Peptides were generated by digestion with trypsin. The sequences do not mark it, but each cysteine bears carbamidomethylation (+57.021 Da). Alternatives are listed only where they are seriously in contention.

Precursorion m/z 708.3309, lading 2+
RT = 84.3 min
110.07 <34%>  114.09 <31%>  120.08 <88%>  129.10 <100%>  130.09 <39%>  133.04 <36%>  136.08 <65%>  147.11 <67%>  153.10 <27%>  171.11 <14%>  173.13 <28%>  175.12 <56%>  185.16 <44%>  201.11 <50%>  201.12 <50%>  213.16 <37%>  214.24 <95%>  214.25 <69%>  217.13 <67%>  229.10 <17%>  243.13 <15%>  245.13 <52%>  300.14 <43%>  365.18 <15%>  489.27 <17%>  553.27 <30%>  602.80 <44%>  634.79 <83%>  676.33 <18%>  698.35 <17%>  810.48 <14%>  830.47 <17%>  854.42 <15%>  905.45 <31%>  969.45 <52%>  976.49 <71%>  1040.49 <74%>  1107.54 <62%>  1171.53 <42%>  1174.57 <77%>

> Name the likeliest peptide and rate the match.
FPMADSTLSTAM(ox)K (0.99)

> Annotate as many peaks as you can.
imm. F = 120.08, y1-18 = 129.10, y1-17 = 130.09, y1 = 147.11, a2 = 217.13, b2 = 245.13, internal PMA = 300.14, y3 = 365.18, y5-64 = 489.27, y5 = 553.27, y12-64^2+ = 602.80, y12^2+ = 634.79, prec-64^2+ = 676.33, y8 = 854.42, y9-64 = 905.45, y9 = 969.45, y10-64 = 976.49, y10 = 1040.49, y11-64 = 1107.54, y11 = 1171.53

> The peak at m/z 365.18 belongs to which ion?
m/z 365.18 is y3: the last 3 residues (AMK), charge 1+.